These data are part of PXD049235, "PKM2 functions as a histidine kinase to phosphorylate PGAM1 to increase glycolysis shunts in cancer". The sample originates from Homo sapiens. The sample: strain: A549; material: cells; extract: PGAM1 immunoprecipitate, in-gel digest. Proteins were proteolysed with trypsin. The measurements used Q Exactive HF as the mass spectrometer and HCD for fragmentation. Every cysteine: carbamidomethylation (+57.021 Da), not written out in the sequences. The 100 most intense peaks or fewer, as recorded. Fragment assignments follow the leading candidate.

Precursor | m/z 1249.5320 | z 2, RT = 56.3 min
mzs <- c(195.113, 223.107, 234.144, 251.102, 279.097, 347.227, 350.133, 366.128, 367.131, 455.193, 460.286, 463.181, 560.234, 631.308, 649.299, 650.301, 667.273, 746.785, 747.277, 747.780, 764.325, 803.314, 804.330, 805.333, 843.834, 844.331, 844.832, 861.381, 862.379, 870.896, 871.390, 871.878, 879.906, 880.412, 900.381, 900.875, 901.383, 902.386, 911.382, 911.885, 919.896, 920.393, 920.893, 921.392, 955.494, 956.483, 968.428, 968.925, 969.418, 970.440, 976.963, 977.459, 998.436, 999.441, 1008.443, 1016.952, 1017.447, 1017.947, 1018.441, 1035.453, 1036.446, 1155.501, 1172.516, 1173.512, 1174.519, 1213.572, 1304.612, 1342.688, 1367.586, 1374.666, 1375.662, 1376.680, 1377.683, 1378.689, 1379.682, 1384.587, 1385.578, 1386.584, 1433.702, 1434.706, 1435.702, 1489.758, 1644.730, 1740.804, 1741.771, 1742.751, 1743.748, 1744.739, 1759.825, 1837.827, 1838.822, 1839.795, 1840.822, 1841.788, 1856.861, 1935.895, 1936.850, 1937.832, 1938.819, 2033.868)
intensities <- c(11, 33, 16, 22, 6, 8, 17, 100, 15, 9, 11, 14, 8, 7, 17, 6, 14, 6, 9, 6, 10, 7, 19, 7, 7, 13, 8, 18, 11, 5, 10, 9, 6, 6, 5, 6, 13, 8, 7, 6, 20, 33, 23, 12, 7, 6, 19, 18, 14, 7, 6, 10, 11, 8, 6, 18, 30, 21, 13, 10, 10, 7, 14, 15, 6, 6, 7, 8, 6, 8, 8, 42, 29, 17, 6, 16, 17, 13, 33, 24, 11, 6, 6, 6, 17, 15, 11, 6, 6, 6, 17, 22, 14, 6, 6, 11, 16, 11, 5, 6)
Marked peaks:
y2 234.144
y3 347.227
y8 1035.453
y9 1172.516
y11 1384.587
y15(2+) 919.896
y16(2+) 968.428
y17(2+) 1016.952
b2 251.102
b3 366.128
y7-H2O 920.393
y8-H2O 1017.447
y9-NH3 1155.501
y11-NH3 1367.586
y15-NH3(2+) 911.382
y17-NH3(2+) 1008.443
a2 223.107
internal PPME 455.193
internal PPPPME 649.299
internal PPMEPD 667.273
b3 isotope 367.131
internal PPPPME isotope 650.301
y15-NH3(2+) isotope 911.885
y7-H2O isotope 921.392
y16(2+) isotope 968.925
y16(2+) 2nd isotope 969.418
y9 isotope 1173.512
y9 2nd isotope 1174.519
First choice: SYDVPPPPMEPDHPFY(ph)SNISK picked at isotope +1
Probability: 60%
Alternatives: SYDVPPPPMEPDHPFYS(ph)NISK picked at isotope +1, 40%
The doubt is over which residue is modified.
Neutral mass: 2497.049 Da (M+1 peak)